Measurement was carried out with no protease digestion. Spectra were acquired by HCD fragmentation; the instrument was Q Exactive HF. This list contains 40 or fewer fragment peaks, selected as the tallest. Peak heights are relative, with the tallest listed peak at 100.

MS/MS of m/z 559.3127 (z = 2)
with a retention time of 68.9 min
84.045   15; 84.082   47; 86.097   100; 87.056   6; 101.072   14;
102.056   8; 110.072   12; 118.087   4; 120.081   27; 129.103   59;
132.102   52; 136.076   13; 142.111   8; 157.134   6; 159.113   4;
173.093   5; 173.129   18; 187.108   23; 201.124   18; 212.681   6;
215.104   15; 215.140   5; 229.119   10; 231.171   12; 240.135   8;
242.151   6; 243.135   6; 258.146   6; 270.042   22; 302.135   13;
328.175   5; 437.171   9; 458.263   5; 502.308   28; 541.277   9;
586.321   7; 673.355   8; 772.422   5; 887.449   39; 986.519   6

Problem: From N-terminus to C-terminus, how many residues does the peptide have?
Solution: 10 residues.

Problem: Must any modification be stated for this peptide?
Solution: No modifications to list.

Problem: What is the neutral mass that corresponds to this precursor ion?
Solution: Neutral mass = 2 × (m/z − 1.00728) = 1116.611 Da.

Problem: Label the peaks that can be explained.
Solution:
y1 +L: 132.102
y2 +V: 231.171
b2 +KE: 258.146
b4 +SL: 458.263
b5 +Q: 586.321
b6 +S: 673.355
b7 +V: 772.422
b8 +D: 887.449
b9 +V: 986.519
b2-H2O: 240.135
b6-H2O++: 328.175
SVD internal: 302.135
immonium E-H2O: 84.045
immonium K-NH3: 84.082
immonium L/I: 86.097
immonium Q: 101.072
immonium E: 102.056

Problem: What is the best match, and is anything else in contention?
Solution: KESLQSVDVL
Match probability: 0.99

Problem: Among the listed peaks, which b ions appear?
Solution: b2, b4, b5, b6, b7, b8 and b9.